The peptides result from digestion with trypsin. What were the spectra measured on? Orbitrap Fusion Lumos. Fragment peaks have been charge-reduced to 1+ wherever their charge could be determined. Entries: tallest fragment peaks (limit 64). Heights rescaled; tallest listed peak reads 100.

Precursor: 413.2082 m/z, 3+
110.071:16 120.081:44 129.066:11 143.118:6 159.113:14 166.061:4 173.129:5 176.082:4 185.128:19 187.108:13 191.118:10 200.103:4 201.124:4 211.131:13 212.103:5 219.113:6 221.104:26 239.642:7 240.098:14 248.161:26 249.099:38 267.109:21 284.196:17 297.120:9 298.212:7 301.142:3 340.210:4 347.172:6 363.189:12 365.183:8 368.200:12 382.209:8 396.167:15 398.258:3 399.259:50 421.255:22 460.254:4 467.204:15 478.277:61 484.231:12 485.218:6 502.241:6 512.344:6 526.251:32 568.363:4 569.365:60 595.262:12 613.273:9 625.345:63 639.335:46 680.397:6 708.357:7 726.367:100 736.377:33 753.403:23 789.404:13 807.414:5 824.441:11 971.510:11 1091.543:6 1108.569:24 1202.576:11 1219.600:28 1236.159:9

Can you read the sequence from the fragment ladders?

The 3+ precursor ion, m/z 413.2082, has neutral mass 1236.603 Da.

y-ion ladder, read starting at the C-terminus, from H2O plus a proton (19.018):
y1 185.128: +166.110 = R(+10.01)
y2 284.196: +99.068 = V
y3 421.255: +137.059 = H
y4 478.277: +57.022 = G
y5 625.345: +147.068 = F
y6 753.403: +128.058 = Q
y7 824.441: +71.038 = A
y8 971.510: +147.069 = F
y9 1108.569: +137.059 = H
Gap between the last y ion and the whole peptide (MH+): 129.04 = E

From a start of one proton (1.007), the b ions read from the N-terminal end:
b2 267.109: +266.102 = a gap (could be E + H, in either order)
b4 485.218: +218.109 = a gap (could be A + F, in either order)
b5 613.273: +128.055 = Q

The peptide assignment is EHFAQFGHVR[+10.0083], for which the calculated mass is 1236.603 Da.

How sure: 99%
Explained peaks:
185.128,y1
284.196,y2
421.255,y3
211.131,y3++
478.277,y4
239.642,y4++
625.345,y5
753.403,y6
824.441,y7
971.510,y8
1108.569,y9
267.109,b2
485.218,b4
613.273,b5
736.377,y6-NH3
807.414,y7-NH3
1091.543,y9-NH3
249.099,b2-H2O
396.167,b3-H2O
467.204,b4-H2O
595.262,b5-H2O
191.118,internal FA-CO
200.103,internal AQ
219.113,internal FA
347.172,internal FAQ
484.231,internal HFAQ
110.071,H immonium
120.081,F immonium